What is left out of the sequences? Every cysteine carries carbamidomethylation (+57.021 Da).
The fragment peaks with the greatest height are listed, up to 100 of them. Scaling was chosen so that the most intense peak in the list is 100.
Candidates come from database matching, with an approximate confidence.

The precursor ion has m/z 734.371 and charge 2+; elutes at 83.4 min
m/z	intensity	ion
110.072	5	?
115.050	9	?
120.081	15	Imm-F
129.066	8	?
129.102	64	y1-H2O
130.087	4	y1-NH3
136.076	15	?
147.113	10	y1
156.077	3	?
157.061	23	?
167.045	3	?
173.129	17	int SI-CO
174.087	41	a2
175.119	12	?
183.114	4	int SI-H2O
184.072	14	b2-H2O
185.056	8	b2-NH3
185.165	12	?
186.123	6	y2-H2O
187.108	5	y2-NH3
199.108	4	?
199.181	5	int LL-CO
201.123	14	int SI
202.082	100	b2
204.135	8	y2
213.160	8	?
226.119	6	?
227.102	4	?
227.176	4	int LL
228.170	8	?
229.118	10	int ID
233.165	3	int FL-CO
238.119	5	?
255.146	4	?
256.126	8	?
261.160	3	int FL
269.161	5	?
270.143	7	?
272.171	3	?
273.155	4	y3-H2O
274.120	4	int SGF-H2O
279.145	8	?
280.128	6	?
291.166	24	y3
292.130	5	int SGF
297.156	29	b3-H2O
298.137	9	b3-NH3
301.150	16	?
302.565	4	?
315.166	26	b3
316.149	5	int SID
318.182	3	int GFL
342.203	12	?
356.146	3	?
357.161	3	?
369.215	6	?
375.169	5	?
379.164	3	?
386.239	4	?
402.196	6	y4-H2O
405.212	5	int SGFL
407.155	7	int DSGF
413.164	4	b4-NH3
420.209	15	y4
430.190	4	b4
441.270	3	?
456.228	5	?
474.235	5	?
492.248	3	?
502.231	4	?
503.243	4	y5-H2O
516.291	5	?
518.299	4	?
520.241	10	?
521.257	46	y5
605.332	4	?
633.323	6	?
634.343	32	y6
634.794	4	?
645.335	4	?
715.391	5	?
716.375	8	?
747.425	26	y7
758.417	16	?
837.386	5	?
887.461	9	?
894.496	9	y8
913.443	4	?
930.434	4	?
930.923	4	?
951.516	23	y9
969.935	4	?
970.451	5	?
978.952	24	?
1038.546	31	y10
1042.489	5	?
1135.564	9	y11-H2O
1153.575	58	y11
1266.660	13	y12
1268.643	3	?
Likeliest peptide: NSIDSGFLLTESGK - 0.99
Chemical formula: C63H102N16O24; Calculated mass: 1466.7253 Da; Backbone bonds with an ion: 12 of 13; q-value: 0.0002; From protein: Uncharacterized protein (GEV33_011200, A0A8J6HC23); Protein's organism: Tenebrio molitor; Neutral mass: 1466.727 Da; Order not shown by the fragments: N1-S2

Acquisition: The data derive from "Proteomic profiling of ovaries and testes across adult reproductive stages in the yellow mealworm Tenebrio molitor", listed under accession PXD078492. Sample organism: Tenebrio molitor. The study profiles the proteomes of adult yellow mealworm gonads to follow reproductive ageing. Ovaries and testes were taken from one eclosion cohort at 1, 20 and 50 days after eclosion: newly emerged adults, peak oviposition and post-peak. Sample conditions: material: ovary; time: 1 days post-eclosion. The protease used was trypsin. Instrument: Q Exactive HF (fragmentation by HCD).